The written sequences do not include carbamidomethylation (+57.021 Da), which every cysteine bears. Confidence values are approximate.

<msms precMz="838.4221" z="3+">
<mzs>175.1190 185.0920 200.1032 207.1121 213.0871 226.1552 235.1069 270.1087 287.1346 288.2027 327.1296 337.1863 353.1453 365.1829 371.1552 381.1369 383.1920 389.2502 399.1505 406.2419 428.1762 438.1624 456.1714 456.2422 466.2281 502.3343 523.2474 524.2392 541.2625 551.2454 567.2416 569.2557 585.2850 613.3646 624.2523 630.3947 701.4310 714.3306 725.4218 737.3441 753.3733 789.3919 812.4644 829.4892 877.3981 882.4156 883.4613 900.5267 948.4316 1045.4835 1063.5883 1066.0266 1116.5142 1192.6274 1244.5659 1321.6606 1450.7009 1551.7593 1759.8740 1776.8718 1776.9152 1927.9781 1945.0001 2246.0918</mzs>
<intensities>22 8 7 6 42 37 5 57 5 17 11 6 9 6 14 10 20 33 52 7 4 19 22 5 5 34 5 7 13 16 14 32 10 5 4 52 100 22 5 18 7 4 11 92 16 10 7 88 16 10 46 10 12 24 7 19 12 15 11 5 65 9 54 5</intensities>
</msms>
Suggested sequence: LGPDGEPAPKTEEEYAQAQLTLR (prob. 99%)
Modified residues: none | Chemical formula: C109H173N29O39 | Calculated mass: 2512.2445 Da | Error: -0.0 ppm | Share of listed intensity explained: 84% | From protein: K Homology domain-containing protein (BJF96_g4430, A0A2J8E6H0) | Neutral mass: 2512.244 Da | Residues whose order the peaks leave open: L1-P3, G5-E6, P7-A8, P9-K10
Fragment annotation: 175.1190 is y1+, 185.0920 is internal PD-CO, 200.1032 is internal AQ, 207.1121 is internal YA-CO, 213.0871 is internal PD, 226.1552 is internal PK, 235.1069 is internal YA, 270.1087 is internal GPD, 288.2027 is y2+, 327.1296 is internal GPDG, 365.1829 is b4-H2O+, 383.1920 is b4+, 389.2502 is y3+, 399.1505 is internal PDGE, 406.2419 is y7-H2O++, 456.2422 is internal PKTE, 502.3343 is y4+, 541.2625 is a6+, 551.2454 is b6-H2O+, 567.2416 is internal PDGEPA, 569.2557 is b6+, 585.2850 is internal PKTEE, 613.3646 is y5-NH3+, 630.3947 is y5+, 701.4310 is y6+, 714.3306 is internal PKTEEE, 737.3441 is b8+, 812.4644 is y7-NH3+, 829.4892 is y7+, 900.5267 is y8+, 1063.5883 is y9+, 1066.0266 is y19++, 1192.6274 is y10+, 1321.6606 is y11+, 1450.7009 is y12+, 1551.7593 is y13+, 1759.8740 is y15-NH3+, 1776.9152 is y15+, 1927.9781 is y17-NH3+, 1945.0001 is y17+, 2246.0918 is y20+

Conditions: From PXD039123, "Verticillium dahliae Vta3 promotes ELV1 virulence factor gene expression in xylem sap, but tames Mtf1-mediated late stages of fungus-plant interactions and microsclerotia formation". Species sampled: Verticillium dahliae JR2. The sample: strain: JR2; material: mycelium; medium: potato dextrose medium; time: 5 days growth; extract: GFP-Trap pull-down eluate. The digestion used trypsin. The measurements were made on Q Exactive HF. Multiply charged fragments may be listed at their singly charged m/z, since the data were charge-deconvoluted.